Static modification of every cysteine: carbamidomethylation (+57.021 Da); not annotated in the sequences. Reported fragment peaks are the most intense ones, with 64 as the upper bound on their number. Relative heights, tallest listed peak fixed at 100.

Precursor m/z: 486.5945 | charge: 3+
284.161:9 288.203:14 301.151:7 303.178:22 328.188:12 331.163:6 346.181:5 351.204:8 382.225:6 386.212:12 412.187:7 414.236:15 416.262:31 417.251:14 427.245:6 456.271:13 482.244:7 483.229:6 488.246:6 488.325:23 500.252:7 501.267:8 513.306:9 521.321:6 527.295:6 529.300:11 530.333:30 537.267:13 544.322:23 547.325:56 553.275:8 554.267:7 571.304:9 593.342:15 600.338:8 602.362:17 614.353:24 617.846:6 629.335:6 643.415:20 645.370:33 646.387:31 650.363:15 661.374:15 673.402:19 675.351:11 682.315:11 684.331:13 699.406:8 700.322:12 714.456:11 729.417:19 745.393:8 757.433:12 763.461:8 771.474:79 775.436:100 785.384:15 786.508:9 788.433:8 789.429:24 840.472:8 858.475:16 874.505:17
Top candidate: QATGAAAELTQLAGR
Confidence: 99%
Formula: C60H104N20O22 | Calculated monoisotopic mass: 1456.7634 Da | Mass error: -1.2 ppm | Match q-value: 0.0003
Marked peaks: y6 645.370, y4 416.262, y5 544.322, y3 303.178, b8 700.322, b8-18 682.315, b7-18 553.275, b3 301.151, b6 500.252, b5-17 412.187, y5-17 527.295
Likely also present: TTGALLELR, 2+, precursor 487.29. Ions: y2 288.203, b4 331.163, y4 530.333, y5 643.415, y6 714.456, y7 771.474

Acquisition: Organism(s): Myxococcus xanthus DK 1622. The protease used was trypsin. Instrument used: Orbitrap Exploris 480. Fragmentation used: HCD.